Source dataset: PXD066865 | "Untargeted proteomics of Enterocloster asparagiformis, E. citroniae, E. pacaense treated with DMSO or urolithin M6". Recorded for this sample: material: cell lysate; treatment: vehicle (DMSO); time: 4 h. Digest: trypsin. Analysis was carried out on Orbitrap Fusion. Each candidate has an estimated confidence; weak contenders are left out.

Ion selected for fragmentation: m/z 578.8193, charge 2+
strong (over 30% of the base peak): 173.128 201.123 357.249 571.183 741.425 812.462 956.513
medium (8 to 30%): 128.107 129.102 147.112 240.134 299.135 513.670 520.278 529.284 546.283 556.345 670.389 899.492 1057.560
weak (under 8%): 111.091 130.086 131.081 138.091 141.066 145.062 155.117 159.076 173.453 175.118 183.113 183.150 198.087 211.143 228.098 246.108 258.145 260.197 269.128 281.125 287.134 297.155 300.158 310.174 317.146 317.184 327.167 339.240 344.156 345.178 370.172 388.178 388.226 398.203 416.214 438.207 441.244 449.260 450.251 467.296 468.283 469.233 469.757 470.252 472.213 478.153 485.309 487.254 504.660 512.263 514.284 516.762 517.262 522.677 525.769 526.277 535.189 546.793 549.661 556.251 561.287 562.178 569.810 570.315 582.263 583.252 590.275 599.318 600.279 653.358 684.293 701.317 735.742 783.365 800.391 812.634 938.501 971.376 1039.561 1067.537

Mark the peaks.
956.513: y10; 173.128: a2; 357.249: y3; 201.123: b2; 741.425: y7; 812.462: y8; 670.389: y6; 1057.560: y11; 899.492: y9; 147.112: y1; 556.345: y5; 240.134: b3-18; 520.278: y11-18^2+; 529.284: y11^2+; 129.102: y1-18; 485.309: y4; 183.113: b2-18; 159.076: internal-TG; 570.315: precursor-18^2+ iso1; 468.283: y4-17; 469.757: y10-18^2+; 938.501: y10-18; 246.108: internal-TGS; 569.810: precursor-18^2+; 327.167: b4-18; 441.244: y9-18^2+; 345.178: b4; 130.086: y1-17; 260.197: y2; 398.203: b5-18; 1039.561: y11-18; 211.143: internal-PL; 467.296: y4-18; 317.146: internal-TGSA; 228.098: internal-TGS-18; 470.252: y10-17^2+; 416.214: b5; 653.358: y6-17; 450.251: y9^2+; 487.254: b6; 183.150: internal-PL-28; 258.145: b3; 800.391: b9; 344.156: internal-SAAN; 287.134: internal-GSAA; 317.184: a4; 783.365: b9-17; 339.240: y3-18; 297.155: internal-AQP; 145.062: internal-GS; 141.066: internal-TG-18; 131.081: internal-TG-28

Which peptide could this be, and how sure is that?
VTGSAANAQPLK
Reliability: 0.99

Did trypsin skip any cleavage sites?
Missed cleavages: none.